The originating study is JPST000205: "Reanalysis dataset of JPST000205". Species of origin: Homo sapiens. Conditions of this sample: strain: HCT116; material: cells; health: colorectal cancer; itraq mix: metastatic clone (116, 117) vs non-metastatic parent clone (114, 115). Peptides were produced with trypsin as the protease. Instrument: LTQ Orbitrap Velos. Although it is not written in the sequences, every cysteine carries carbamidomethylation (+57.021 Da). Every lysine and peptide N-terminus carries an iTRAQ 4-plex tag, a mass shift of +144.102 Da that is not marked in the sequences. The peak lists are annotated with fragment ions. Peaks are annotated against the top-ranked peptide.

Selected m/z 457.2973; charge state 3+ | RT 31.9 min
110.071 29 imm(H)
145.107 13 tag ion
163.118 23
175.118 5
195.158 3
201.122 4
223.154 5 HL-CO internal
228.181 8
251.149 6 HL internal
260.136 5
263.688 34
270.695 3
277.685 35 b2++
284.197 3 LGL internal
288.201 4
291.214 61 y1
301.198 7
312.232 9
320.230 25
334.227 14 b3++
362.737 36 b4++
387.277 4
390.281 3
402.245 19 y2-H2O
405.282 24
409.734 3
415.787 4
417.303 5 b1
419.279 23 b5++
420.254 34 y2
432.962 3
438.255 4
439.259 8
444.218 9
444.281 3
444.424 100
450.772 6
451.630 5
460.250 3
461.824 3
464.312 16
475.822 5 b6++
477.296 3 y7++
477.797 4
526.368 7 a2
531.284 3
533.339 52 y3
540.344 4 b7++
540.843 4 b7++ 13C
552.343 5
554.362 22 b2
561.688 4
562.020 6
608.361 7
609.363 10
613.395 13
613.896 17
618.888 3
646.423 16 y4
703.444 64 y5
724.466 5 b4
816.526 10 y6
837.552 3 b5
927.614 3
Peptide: KHLGLLEK
Assignment confidence: 90%
Alternative assignments: none found
Modified residues: only the fixed ones
Theoretical neutral mass: 1368.8818 Da
Precursor error: -8.6 ppm
Matched intensity: 54%
Bond coverage: 7 of 7
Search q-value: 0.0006
From protein: Probable U3 small nucleolar RNA-associated protein 11 (UTP11, Q9Y3A2)
Position in protein: 26-33
Measured neutral mass: 1368.870 Da
Residues whose order the peaks leave open: none